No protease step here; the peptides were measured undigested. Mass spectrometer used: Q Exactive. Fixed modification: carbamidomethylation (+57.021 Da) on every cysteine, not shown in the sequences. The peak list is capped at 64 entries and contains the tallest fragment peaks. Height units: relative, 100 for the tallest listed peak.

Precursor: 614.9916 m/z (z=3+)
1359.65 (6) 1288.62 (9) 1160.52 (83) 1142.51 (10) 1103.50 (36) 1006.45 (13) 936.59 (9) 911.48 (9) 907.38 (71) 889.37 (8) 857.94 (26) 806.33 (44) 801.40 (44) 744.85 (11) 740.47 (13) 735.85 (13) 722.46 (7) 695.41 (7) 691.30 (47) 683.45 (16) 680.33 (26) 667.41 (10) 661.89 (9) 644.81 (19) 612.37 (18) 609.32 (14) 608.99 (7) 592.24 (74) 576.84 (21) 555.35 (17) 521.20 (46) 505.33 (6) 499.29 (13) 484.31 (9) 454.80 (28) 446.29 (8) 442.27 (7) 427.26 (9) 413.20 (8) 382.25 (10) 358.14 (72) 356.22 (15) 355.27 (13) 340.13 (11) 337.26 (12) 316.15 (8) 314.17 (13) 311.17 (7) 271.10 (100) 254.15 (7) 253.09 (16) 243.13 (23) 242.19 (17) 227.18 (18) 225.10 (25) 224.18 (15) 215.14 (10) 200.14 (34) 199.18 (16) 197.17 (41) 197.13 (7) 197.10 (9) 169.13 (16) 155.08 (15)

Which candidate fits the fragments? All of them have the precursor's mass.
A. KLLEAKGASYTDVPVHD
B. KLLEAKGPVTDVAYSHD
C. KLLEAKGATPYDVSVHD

It's B: KLLEAKGPVTDVAYSHD. b and y ions matched to peaks: 16 for A, 26 for B and 16 for C.

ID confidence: 0.99
Identified fragments:
* 155.08 = internal-GP
* 169.13 = b3-H2O++
* 197.10 = internal-SH-CO
* 197.13 = internal-PV
* 199.18 = internal-LL-CO
* 200.14 = internal-AK
* 215.14 = internal-LE-CO
* 224.18 = b2-H2O
* 225.10 = internal-SH
* 227.18 = internal-LL
* 242.19 = b2
* 243.13 = internal-LE
* 253.09 = y2-H2O
* 254.15 = internal-GPV
* 271.10 = y2
* 314.17 = internal-LEA
* 316.15 = internal-VTD
* 337.26 = b3-H2O
* 340.13 = y3-H2O
* 355.27 = b3
* 356.22 = internal-LLE
* 358.14 = y3
* 382.25 = internal-KGPV
* 413.20 = internal-PVTD
* 427.26 = internal-LLEA
* 442.27 = internal-LEAK
* 484.31 = b4
* 521.20 = y4
* 555.35 = b5
* 576.84 = b11++
* 592.24 = y5
* 608.99 = precursor-H2O+++
* 609.32 = precursor-NH3+++
* 644.81 = y12++
* 661.89 = b13++
* 680.33 = y13++
* 683.45 = b6
* 691.30 = y6
* 722.46 = b7-H2O
* 735.85 = y14-H2O++
* 740.47 = b7
* 744.85 = y14++
* 801.40 = y15++
* 806.33 = y7
* 857.94 = y16++
* 889.37 = y8-H2O
* 907.38 = y8
* 936.59 = b9
* 1006.45 = y9
* 1103.50 = y10
* 1142.51 = y11-H2O
* 1160.52 = y11
* 1288.62 = y12
* 1359.65 = y13